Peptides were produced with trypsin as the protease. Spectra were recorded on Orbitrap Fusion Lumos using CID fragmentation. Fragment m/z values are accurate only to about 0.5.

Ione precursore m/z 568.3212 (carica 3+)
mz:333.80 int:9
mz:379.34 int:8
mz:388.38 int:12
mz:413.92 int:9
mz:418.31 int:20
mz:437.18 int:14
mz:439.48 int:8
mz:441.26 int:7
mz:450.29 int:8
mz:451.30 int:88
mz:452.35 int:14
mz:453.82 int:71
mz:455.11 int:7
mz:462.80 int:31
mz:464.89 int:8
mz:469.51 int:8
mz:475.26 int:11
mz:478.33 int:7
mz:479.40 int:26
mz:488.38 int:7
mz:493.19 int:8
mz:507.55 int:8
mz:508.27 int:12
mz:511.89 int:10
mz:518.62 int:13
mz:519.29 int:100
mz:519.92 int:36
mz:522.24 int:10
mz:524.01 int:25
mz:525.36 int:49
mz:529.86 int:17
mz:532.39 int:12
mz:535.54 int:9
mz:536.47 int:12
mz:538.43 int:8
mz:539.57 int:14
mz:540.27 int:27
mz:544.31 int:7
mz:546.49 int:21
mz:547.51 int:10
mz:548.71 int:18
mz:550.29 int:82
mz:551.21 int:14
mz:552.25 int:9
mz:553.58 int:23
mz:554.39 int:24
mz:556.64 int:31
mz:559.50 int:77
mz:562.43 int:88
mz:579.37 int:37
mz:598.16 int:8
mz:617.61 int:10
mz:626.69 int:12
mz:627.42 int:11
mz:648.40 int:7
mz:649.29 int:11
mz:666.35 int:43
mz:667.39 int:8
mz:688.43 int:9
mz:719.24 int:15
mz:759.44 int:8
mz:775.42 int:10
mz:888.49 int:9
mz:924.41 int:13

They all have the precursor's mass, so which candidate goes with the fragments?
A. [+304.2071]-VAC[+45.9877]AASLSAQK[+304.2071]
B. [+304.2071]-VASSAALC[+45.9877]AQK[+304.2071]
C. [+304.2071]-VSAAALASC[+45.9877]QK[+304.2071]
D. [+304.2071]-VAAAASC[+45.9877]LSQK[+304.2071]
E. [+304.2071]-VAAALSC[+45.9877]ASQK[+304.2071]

[+304.2071]-VAAAASC[+45.9877]LSQK[+304.2071], labeled D. Matched b and y ions per candidate: 5 for A, 5 for B, 5 for C, 12 for D and 7 for E.

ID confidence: 0.99
Assigned peaks: 451.30 [y1], 579.37 [y2], 666.35 [y3], 333.80 [y3^2+], 464.89 [y5^2+], 508.27 [y6^2+], 475.26 [b2], 546.49 [b3], 688.43 [b5], 775.42 [b6], 388.38 [b6^2+], 924.41 [b7], 462.80 [b7^2+], 519.29 [b8^2+], 648.40 [y3-18], 379.34 [b6-18^2+], 453.82 [b7-18^2+], 562.43 [prec-18^3+], 452.35 [y1 iso1], 547.51 [b3 iso1], 667.39 [y3 iso1]